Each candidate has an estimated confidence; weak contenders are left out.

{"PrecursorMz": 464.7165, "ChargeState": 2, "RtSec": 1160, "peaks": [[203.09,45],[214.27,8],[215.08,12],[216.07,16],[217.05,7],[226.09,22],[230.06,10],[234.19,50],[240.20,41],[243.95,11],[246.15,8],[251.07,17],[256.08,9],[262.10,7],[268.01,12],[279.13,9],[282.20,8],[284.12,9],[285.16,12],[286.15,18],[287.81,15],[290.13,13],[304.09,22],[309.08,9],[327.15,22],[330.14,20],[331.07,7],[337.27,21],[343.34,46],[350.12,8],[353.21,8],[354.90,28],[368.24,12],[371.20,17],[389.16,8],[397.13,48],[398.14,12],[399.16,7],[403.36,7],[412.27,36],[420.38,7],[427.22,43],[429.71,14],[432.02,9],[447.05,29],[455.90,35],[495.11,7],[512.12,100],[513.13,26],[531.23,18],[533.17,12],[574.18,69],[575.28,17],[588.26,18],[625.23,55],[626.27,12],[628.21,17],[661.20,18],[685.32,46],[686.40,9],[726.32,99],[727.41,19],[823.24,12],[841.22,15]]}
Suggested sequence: SDTIDYSK
Certainty: confident
Alternatives: nothing close
Modifications: none
Elemental formula: C39H61N9O17
Mass error: -0.1 ppm
Matched intensity: 42%
Cleavages seen: 6 of 7
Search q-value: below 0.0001
From protein: tRNA uridine 5-carboxymethylaminomethyl modification enzyme MnmG (mnmG, P25812)
Order not fixed by the main ion series: S7-K8
Annotation: 512.12 is y4+, 726.32 is y6+, 625.23 is y5+, 234.19 is y2+, 397.13 is y3+, 203.09 is b2+, 455.90 is p-H2O++, 513.13 is y4+ isotope, 304.09 is b3+, 727.41 is y6+ isotope, 286.15 is b3-H2O+, 216.07 is y2-H2O+, 841.22 is y7+, 398.14 is y3+ isotope, 626.27 is y5+ isotope, 389.16 is a4+, 495.11 is y4-NH3+

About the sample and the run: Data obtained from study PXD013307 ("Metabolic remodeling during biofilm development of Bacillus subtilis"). Species sampled: Bacillus subtilis subsp. subtilis NCIB 3610 = ATCC 6051 = DSM 10. Sample conditions: strain: NCIB 3610; material: pellicle biofilm cells; time: 28 h. Protein digestion was performed with trypsin. Fragmentation = HCD. The fragment scans are low resolution (about ±0.5 m/z).